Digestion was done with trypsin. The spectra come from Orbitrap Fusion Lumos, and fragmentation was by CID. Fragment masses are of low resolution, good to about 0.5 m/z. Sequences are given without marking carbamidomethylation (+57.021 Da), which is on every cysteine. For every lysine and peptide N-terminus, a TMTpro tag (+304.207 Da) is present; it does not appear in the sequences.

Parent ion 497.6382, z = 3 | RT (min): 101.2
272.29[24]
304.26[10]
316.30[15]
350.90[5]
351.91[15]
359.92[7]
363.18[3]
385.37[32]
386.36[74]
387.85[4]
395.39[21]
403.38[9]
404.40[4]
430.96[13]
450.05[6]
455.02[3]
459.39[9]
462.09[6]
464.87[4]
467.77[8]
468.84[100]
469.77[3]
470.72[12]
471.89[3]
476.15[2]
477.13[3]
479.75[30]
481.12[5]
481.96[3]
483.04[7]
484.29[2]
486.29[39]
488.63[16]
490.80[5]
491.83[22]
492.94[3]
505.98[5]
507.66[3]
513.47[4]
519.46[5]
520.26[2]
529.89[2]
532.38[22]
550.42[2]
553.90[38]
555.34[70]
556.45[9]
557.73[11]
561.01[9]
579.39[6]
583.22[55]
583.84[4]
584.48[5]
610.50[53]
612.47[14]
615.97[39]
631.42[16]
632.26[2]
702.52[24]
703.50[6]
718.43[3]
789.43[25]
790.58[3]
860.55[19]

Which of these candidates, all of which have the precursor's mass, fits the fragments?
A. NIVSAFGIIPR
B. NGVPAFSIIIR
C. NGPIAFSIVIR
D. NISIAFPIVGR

The answer is A, NIVSAFGIIPR.

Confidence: 0.99
Identified fragments:
m/z 272.29: y2+
m/z 385.37: y3+
m/z 555.34: y5+
m/z 702.52: y6+
m/z 351.91: y6++
m/z 860.55: y8+
m/z 430.96: y8++
m/z 532.38: b2+
m/z 631.42: b3+
m/z 718.43: b4+
m/z 789.43: b5+
m/z 395.39: b5++
m/z 468.84: b6++
m/z 553.90: b8++
m/z 610.50: b9++
m/z 386.36: b5-H2O++
m/z 491.83: precursor-H2O+++
m/z 556.45: y5+ iso1
m/z 632.26: b3+ iso1
m/z 703.50: y6+ iso1
m/z 790.58: b5+ iso1